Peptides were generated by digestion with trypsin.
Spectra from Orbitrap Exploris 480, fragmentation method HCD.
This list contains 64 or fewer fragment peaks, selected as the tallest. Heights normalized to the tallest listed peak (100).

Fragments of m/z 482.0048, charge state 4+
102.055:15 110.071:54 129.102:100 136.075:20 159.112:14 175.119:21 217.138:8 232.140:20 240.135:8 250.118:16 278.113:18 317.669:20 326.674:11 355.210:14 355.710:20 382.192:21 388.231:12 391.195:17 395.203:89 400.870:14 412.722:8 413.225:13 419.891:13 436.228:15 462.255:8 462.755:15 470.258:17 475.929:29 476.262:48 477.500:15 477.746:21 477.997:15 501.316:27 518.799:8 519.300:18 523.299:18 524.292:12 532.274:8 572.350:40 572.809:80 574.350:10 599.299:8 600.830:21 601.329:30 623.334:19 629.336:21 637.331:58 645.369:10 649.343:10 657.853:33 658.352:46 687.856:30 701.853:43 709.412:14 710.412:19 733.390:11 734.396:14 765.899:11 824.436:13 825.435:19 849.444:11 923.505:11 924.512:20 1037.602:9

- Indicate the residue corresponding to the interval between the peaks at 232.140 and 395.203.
  Here the gap is 163.063, a match for tyrosine (Y) with its residue mass of 163.063.

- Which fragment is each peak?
  175.12 -> y1 +R, 232.14 -> y2 +G, 395.20 -> y3 +Y, 523.30 -> y4 +K, 326.67 -> y5++ +E, 391.20 -> y6++ +E, 645.37 -> b5, 572.81 -> b9++, 637.33 -> b10++ +E, 701.85 -> b11++ +E, 765.90 -> b12++ +K, 317.67 -> y5-H2O++, 382.19 -> y6-H2O++, 477.50 -> precursor-H2O++++, 477.75 -> precursor-NH3++++, 102.06 -> imm E, 136.08 -> imm Y, 478.00 -> precursor-NH3++++ iso1

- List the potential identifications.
  LIRFDREVDEEKYGR (prob. 99%)
Further peaks fit a co-eluting peptide: KNYIVDHALNVR, 3+, precursor 481.27. Ions: 388.23 -> y3, 501.32 -> y4, 572.35 -> y5, 709.41 -> y6, 733.39 -> b6, 824.44 -> y7, 923.51 -> y8